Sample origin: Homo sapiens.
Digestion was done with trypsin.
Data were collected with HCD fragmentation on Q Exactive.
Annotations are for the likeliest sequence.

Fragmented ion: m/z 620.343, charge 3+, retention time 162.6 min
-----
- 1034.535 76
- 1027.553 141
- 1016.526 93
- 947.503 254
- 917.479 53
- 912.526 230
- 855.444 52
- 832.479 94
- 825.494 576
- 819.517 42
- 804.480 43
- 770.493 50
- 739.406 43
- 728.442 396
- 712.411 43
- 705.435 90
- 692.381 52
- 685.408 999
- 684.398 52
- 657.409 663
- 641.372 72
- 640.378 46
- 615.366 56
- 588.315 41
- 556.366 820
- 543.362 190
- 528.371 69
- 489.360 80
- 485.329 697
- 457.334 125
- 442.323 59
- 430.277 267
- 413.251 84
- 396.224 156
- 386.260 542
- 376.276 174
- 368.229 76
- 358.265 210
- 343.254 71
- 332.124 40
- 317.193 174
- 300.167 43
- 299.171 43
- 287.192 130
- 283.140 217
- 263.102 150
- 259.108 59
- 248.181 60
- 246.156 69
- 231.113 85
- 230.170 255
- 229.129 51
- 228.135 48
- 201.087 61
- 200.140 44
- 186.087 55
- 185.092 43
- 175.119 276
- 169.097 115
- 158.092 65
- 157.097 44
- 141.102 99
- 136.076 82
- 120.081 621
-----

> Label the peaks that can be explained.
685.408 [b5] | 556.366 [b4] | 485.329 [b3] | 657.409 [y6] | 120.081 [imm F] | 825.494 [y8] | 386.260 [b2] | 728.442 [y7] | 175.119 [y1] | 430.277 [y4] | 230.170 [whole tag] | 947.503 [b7] | 912.526 [y9] | 283.140 [internal PAN] | 358.265 [a2] | 543.362 [y5] | 317.193 [y3] | 396.224 [internal PANL] | 263.102 [internal FD] | 1027.553 [y10] | 287.192 [b1] | 457.334 [a3] | 169.097 [internal PA] | 141.102 [internal PA-28] | 832.479 [b6] | 1016.526 [b8-18] | 413.251 [y8^2] | 1034.535 [b8] | 528.371 [a4] | 246.156 [y2] | 158.092 [y1-17] | 201.087 [internal AE] | 186.087 [internal AN] | 229.129 [y2-17] | 228.135 [internal NL] | 640.378 [y6-17] | 200.140 [internal NL-28] | 157.097 [internal SP-28] | 300.167 [y3-17] | 804.480 [a6] | 299.171 [internal ANL] | 185.092 [internal SP]

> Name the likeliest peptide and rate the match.
(+229.16)-GVVAEFDSPANLIAAR
Conf.: very strong, 99%

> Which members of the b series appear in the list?
b1, b2, b3, b4, b5, b6, b7 and b8.